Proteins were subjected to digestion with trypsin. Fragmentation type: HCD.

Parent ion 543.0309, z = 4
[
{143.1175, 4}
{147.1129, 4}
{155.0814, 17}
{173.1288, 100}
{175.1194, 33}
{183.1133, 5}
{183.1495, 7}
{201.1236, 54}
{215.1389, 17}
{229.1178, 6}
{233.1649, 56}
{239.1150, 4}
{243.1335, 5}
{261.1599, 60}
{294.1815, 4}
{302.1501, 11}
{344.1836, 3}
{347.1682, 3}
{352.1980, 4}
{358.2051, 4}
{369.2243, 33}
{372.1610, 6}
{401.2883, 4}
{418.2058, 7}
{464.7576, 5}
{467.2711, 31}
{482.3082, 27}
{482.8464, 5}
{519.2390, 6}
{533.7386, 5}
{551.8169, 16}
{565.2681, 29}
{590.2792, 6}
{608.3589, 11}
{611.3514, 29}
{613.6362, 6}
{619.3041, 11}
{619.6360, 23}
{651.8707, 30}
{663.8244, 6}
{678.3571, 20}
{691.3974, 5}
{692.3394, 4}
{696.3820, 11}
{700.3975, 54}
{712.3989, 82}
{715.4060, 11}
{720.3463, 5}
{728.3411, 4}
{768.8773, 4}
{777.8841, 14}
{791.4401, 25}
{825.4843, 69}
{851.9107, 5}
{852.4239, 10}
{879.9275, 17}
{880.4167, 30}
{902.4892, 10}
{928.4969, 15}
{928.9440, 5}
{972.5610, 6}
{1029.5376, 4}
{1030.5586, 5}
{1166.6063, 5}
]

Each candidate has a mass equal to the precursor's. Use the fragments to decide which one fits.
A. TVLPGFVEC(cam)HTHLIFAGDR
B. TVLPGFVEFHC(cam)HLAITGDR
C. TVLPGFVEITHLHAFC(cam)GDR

A

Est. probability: 99%
Annotation:
* 173.1288 = a2
* 175.1194 = y1
* 183.1133 = b2-H2O
* 201.1236 = b2
* 302.1501 = int(PGF)
* 347.1682 = y3
* 352.1980 = int(THL)
* 418.2058 = y4
* 464.7576 = y8²⁺
* 565.2681 = y5
* 619.3041 = y16³⁺
* 619.6360 = y16³⁺ 13C
* 663.8244 = y11²⁺
* 678.3571 = y6
* 728.3411 = y12²⁺
* 768.8773 = y13-H2O²⁺
* 777.8841 = y13²⁺
* 791.4401 = y7
* 879.9275 = y15²⁺
* 928.4969 = y8
* 1029.5376 = y9
* 1166.6063 = y10